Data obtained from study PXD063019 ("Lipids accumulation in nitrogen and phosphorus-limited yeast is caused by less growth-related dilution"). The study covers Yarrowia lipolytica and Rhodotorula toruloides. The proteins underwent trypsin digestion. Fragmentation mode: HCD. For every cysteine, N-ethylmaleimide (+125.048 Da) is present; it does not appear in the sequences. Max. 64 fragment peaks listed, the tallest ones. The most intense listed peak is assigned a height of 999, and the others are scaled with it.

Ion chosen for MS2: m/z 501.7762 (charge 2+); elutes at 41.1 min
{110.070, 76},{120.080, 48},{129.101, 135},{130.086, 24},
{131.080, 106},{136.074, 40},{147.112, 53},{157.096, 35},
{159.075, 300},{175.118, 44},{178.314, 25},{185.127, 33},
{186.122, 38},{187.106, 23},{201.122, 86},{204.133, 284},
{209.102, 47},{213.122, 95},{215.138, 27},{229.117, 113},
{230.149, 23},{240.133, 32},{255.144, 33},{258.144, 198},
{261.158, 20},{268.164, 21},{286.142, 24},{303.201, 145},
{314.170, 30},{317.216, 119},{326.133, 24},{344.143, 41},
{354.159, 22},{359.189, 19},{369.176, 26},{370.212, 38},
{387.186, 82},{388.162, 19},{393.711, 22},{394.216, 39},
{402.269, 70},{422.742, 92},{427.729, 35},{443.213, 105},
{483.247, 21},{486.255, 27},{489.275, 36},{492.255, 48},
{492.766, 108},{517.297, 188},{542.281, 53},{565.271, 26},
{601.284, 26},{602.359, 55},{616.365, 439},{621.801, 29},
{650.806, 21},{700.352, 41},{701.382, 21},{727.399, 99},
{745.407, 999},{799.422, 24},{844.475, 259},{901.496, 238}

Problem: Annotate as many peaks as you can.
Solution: y1 = 147.11, y2 = 204.13, y3 = 303.20, y4 = 402.27, y5 = 517.30, y6 = 616.37, y7 = 745.41, y8 = 844.48, y8++ = 422.74, y9 = 901.50, b2 = 159.08, b3 = 258.14, b4 = 387.19, b5 = 486.26, b6 = 601.28, b7 = 700.35, b8 = 799.42, y1-H2O = 129.10, y1-NH3 = 130.09, y2-H2O = 186.12, y2-NH3 = 187.11, y7-H2O = 727.40, b3-H2O = 240.13, b4-H2O = 369.18, a2 = 131.08, a3 = 230.15, a4 = 359.19, p-H2O++ = 492.77, internal GV = 157.10, internal VE-CO = 201.12, internal VE = 229.12, internal VDV = 314.17, internal EVD-H2O = 326.13, internal EVD = 344.14, internal VEVD = 443.21

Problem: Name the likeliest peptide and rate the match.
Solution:
* TGVEVDVVGK (high, 99%)

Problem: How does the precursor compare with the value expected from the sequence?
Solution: Error in ppm: -1.5 (calculated m/z 501.7769).

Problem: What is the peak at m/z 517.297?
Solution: At m/z 517.297 the ion is y5, which denotes the last 5 residues (DVVGK), charge 1+.

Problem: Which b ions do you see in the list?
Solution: b2, b3, b4, b5, b6, b7 and b8.